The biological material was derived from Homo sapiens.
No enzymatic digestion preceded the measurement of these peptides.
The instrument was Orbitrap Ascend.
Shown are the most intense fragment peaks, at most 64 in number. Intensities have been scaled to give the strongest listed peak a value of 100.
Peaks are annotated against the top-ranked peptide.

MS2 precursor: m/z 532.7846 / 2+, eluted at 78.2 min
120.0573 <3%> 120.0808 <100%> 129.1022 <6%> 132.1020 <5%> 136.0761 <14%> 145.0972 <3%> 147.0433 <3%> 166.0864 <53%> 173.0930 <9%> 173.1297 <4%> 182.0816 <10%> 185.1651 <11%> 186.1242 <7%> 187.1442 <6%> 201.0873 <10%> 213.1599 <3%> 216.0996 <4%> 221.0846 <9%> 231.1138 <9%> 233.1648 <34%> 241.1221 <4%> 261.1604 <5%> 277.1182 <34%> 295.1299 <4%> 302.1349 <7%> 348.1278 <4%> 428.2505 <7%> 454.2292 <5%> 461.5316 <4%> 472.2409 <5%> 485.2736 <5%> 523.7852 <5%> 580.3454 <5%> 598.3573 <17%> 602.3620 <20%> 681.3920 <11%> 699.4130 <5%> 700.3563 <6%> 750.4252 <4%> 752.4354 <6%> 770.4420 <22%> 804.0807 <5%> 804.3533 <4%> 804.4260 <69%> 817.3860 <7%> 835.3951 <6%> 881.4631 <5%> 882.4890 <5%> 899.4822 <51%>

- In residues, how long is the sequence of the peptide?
  It contains 10 residues.

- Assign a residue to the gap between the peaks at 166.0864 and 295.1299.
  Measured gap 129.0435 versus residue mass 129.0426: a match to glutamate (E).

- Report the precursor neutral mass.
  That works out to 1063.555 Da: (m/z − 1.00728) × 2.

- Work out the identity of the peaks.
  y1 (166.0864) | y2 (295.1299) | b2 (186.1242) | b4 (428.2505) | b5 (485.2736) | b6 (598.3573) | b8 (770.4420) | b9 (899.4822) | y2-H2O (277.1182) | b6-H2O (580.3454) | b7-H2O (681.3920) | b8-H2O (752.4354) | precursor-H2O²⁺ (523.7852) | int(TA-CO) (145.0972) | int(TA) (173.0930) | int(AE) (201.0873) | int(TAE) (302.1349) | imm(F) (120.0808)

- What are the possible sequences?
  1. GKIEGLTAEF: 0.99